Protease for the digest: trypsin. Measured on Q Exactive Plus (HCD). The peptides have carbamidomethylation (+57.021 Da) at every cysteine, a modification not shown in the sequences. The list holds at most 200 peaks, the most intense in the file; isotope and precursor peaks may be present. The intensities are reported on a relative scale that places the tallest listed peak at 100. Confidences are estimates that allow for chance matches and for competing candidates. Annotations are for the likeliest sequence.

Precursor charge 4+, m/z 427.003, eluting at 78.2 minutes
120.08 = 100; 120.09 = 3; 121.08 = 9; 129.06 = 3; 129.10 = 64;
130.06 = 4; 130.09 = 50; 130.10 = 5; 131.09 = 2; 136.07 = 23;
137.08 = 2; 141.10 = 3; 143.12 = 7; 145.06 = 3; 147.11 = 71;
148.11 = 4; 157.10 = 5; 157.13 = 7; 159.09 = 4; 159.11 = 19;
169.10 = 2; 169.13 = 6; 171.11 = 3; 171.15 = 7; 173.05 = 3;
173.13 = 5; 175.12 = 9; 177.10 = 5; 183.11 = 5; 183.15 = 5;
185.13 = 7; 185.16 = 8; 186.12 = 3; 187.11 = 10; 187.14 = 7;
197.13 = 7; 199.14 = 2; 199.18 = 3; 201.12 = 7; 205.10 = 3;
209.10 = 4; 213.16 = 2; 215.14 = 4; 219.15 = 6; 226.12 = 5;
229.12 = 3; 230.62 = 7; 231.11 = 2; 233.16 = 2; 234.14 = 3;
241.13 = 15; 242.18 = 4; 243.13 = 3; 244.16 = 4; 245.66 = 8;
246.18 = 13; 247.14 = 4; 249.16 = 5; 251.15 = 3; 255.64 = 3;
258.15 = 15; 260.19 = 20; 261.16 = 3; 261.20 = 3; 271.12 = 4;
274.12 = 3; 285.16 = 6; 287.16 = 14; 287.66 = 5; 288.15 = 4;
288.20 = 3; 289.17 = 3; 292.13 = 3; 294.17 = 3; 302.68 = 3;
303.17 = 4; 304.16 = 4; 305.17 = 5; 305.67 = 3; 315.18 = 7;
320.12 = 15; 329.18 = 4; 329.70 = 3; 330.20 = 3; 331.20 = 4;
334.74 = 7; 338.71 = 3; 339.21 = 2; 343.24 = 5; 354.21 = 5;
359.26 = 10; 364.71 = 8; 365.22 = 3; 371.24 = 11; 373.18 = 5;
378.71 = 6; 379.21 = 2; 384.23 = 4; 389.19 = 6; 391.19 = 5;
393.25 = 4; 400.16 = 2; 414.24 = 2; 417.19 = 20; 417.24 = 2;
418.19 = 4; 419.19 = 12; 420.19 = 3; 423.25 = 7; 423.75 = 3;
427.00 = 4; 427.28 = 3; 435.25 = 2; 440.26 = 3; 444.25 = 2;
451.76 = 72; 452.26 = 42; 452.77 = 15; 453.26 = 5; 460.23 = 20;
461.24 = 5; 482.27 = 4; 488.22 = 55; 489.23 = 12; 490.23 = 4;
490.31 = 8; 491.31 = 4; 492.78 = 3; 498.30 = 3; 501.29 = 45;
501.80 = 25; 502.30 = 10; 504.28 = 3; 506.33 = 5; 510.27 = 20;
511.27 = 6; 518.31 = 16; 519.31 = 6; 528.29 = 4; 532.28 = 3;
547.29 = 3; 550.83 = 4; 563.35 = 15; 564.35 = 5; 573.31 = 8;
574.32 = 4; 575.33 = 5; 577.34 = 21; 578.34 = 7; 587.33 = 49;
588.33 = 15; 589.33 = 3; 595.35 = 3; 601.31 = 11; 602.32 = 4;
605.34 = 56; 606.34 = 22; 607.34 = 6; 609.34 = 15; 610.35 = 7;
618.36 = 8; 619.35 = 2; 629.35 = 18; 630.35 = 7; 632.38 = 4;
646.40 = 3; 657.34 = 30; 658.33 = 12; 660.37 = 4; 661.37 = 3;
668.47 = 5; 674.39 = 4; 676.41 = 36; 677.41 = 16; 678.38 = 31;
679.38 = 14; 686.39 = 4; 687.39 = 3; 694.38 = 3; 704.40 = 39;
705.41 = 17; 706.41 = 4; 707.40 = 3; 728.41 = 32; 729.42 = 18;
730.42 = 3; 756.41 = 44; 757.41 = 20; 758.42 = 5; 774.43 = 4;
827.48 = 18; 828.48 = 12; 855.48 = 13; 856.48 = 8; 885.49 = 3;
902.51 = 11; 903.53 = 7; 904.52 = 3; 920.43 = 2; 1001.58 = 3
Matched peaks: 147.11 -> y1, 246.18 -> y2, 393.25 -> y3, 197.13 -> y3(2+), 261.16 -> y4(2+), 618.36 -> y5, 423.25 -> y7(2+), 902.51 -> y8, 451.76 -> y8(2+), 1001.58 -> y9, 501.29 -> y9(2+), 550.83 -> y10(2+), 258.15 -> b2, 371.24 -> b3, 186.12 -> b3(2+), 518.31 -> b4, 605.34 -> b5, 303.17 -> b5(2+), 704.40 -> b6, 129.10 -> y1-H2O, 130.09 -> y1-NH3, 504.28 -> y4-NH3, 885.49 -> y8-NH3, 492.78 -> y9-NH3(2+), 241.13 -> b2-NH3, 354.21 -> b3-NH3, 587.33 -> b5-H2O, 686.39 -> b6-H2O, 343.24 -> a3, 490.31 -> a4, 577.34 -> a5, 676.41 -> a6, 427.00 -> precursor(4+), 129.06 -> int(GA), 157.10 -> int(VG), 159.11 -> int(SV-CO), 169.10 -> int(SV-H2O), 171.15 -> int(VV-CO), 187.11 -> int(SV), 199.14 -> int(VV), 219.15 -> int(FV-CO), 226.12 -> int(PQ), 247.14 -> int(FV), 285.16 -> int(GAR), 373.18 -> int(PQF), 384.23 -> int(VGAR), 120.08 -> imm. F, 121.08 -> imm. F M+1, 130.10 -> y1-H2O M+1, 131.09 -> y1-NH3 M+1, 148.11 -> y1 M+1, 423.75 -> y7(2+) M+1, 452.26 -> y8(2+) M+1, 452.77 -> y8(2+) M+2, 453.26 -> y8(2+) M+3, 491.31 -> a4 M+1, 501.80 -> y9(2+) M+1, 502.30 -> y9(2+) M+2, 519.31 -> b4 M+1, 578.34 -> a5 M+1, 588.33 -> b5-H2O M+1, 589.33 -> b5-H2O M+2, 606.34 -> b5 M+1, 607.34 -> b5 M+2, 677.41 -> a6 M+1, 687.39 -> b6-H2O M+1, 705.41 -> b6 M+1, 706.41 -> b6 M+2
Shortlist:
#1 TRIFSVVGARPQFVK (confidence 99%)
Mods: none
Calculated monoisotopic mass: 1703.9835 Da
Backbone bonds with an ion: 12 of 14
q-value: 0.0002